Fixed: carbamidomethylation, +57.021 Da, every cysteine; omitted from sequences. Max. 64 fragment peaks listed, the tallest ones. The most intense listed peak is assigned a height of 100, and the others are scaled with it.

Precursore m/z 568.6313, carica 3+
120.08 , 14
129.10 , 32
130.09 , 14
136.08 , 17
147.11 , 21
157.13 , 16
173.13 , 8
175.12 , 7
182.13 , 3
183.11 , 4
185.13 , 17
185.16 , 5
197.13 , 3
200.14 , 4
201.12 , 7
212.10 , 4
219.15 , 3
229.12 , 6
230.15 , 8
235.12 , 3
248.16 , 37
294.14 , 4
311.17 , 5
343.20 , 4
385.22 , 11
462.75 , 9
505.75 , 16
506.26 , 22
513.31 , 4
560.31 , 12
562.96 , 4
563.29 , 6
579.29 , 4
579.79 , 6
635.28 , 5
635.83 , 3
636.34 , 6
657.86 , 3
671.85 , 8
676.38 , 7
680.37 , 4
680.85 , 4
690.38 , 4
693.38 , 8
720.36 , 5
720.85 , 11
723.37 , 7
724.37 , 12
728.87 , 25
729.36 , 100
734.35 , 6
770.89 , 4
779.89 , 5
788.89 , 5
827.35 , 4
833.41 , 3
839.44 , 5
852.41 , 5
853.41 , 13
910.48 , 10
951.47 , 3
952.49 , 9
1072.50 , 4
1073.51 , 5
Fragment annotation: y1 +K (147.11), y2 +T (248.16), b3 +RLD (385.22), b9^2 (505.75), b10^2 +F (579.29), b11^2 +L (635.83), b13^2 +AD (728.87), y1-H2O (129.10), y1-NH3 (130.09), y2-H2O (230.15), b13-NH3^2 (720.36), immonium F (120.08)
Peptide call: RLDAGERPDFLADTK
Estimated confidence: 0.90
Modified residues: none
Precursor mass error: +4.8 ppm
Share of listed intensity explained: 30%
Cleavages seen: 6 of 14
Measured neutral mass: 1702.872 Da
Likely co-fragmented peptide: ALVEYGADAVK (2+), giving b2 (185.13), y6 (560.31), y7 (723.37), y8 (852.41), y9 (951.47)

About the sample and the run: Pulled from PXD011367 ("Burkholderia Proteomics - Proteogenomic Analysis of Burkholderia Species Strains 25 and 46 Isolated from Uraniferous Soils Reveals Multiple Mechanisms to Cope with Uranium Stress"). Material from Burkholderia sp. H5.7(2011) was analysed. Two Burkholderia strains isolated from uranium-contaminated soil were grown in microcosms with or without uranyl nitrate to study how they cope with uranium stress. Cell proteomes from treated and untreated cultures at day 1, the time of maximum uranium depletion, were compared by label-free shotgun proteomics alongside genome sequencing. Sample conditions: strain: SRS-46; genome: SAMN08567954; material: cells; treatment: untreated (no uranium); dose: 0 µM uranium; time: 1 day; medium: 4 M medium with 0.04% yeast extract. Peptides were generated by digestion with trypsin. The measurements were made on Q Exactive.